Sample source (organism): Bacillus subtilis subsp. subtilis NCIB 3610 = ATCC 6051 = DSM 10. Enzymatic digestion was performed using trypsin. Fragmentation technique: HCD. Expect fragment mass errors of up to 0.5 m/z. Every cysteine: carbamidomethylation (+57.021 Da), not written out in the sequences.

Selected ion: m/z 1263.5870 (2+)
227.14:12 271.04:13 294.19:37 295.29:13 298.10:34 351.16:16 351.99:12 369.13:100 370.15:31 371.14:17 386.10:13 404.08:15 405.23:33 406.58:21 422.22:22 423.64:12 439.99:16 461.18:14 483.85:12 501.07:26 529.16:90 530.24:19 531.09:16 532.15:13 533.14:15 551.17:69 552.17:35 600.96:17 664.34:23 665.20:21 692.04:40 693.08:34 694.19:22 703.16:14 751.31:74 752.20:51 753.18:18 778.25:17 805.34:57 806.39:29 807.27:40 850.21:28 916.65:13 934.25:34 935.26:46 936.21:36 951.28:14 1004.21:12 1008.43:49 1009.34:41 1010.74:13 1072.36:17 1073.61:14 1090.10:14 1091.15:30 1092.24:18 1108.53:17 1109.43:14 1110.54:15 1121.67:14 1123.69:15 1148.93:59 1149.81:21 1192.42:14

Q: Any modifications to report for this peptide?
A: Nope.

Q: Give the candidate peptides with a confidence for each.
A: CAHCYLESSPEALGTVSIEQFK
Assignment confidence: almost certain

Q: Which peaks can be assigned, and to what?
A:
  369.13 b3
  529.16 b4
  751.31 y6
  551.17 y4
  805.34 b6
  1008.43 y9
  692.04 b5
  294.19 y2
  934.25 b7
  370.15 b3 13C
  806.39 b6 13C
  850.21 y7
  501.07 a4
  664.34 y5
  422.22 y3
  530.24 b4 13C
  1108.53 b9
  351.16 b3-H2O
  404.08 y3-H2O
  533.14 y4-H2O
  1192.42 y11
  1109.43 b9 13C
  951.28 y8
  1121.67 y10

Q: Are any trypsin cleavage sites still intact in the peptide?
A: Count: 0.

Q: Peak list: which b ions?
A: b3, b4, b5, b6, b7 and b9.

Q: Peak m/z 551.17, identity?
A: Assignment for m/z 551.17: y4, i.e. the last 4 residues (EQFK), charge 1+.